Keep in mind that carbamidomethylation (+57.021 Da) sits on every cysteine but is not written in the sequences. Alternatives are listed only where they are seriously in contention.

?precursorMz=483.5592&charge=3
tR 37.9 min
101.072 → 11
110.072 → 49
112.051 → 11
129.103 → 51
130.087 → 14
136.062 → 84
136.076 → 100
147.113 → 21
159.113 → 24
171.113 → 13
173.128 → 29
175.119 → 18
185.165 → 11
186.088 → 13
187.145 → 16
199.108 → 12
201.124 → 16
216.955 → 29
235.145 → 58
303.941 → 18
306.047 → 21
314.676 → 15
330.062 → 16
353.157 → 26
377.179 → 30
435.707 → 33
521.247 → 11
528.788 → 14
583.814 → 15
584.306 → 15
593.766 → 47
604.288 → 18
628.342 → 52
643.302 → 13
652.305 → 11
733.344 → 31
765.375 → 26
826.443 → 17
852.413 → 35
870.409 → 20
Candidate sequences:
  YVANMHGDETVGR	fairly confident
Modifications: none; Theoretical neutral mass: 1447.6514 Da; Explained intensity: 35%; Backbone bonds with an ion: 5 of 12; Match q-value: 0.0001; Order not fixed by the main ion series: A3-M5, G7-G12
Fragment annotation: y1 175.119, y7 733.344, y8 870.409, y8++ 435.707, y11++ 593.766, y12++ 643.302, a2 235.145, H immonium 110.072, Y immonium 136.076

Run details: Source organism: Mus musculus. Experimental condition: genotype: wild type; health: healthy. Proteins were subjected to digestion with trypsin. The spectra come from Q Exactive HF-X, and fragmentation was by HCD.